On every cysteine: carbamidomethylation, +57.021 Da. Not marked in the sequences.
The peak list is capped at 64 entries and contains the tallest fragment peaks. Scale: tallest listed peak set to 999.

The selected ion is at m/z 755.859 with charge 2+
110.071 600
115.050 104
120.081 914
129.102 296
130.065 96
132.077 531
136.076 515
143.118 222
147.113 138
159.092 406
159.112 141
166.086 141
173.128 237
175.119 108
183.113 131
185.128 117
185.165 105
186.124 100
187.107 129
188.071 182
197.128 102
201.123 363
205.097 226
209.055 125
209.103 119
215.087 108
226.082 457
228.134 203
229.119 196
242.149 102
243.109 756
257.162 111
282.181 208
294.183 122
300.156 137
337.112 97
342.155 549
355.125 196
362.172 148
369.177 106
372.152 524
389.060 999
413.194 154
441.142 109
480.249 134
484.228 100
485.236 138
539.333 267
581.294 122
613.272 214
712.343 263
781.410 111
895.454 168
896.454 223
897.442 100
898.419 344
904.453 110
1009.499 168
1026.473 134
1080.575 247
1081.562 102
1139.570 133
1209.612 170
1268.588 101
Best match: NQELQWVEAAHW (very strong)
PTMs: none
Chemical formula: C69H95N19O20
Intensity explained: 36%
Cleavages seen: 10 of 11
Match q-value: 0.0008
Labelled peaks:
mz,ion
243.109,b2
110.071,imm. H
342.155,y2
372.152,b3
226.082,b2-NH3
159.092,imm. W
898.419,y7
712.343,y6
205.097,y1
613.272,y5
355.125,b3-NH3
413.194,y3
485.236,b4
300.156,int. VEA
1026.473,y8
1139.570,y9
484.228,y4

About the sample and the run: Proteolysis: trypsin. Fragmented by HCD.